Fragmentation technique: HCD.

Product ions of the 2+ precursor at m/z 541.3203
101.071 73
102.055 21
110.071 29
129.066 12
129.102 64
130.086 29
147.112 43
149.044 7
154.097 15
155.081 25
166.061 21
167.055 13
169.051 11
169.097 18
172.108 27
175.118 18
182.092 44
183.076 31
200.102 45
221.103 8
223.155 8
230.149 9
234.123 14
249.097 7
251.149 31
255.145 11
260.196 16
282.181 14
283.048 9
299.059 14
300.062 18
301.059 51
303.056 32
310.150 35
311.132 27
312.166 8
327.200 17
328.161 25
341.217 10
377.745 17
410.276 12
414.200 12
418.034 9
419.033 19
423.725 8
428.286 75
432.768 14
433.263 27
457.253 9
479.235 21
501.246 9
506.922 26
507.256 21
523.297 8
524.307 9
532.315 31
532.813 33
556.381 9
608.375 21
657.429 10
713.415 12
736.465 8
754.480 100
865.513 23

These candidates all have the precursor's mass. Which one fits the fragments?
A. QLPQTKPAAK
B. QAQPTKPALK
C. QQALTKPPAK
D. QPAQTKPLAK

B fits best.

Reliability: firm, 99%
Interpreted peaks:
101.071 a1
129.102 y1-H2O
130.086 y1-NH3
147.112 y1
169.097 int. PA
172.108 a2
182.092 b2-H2O
183.076 b2-NH3
200.102 b2
230.149 int. TK
260.196 y2
282.181 int. PAL
310.150 b3-H2O
311.132 b3-NH3
327.200 int. PTK
328.161 b3
377.745 y7^2
410.276 y4-H2O
428.286 y4
432.768 y8-H2O^2
433.263 y8-NH3^2
532.315 parent-H2O^2
532.813 parent-H2O^2 iso1
556.381 y5
608.375 int. PTKPAL
657.429 y6
736.465 y7-H2O
754.480 y7
865.513 y8-NH3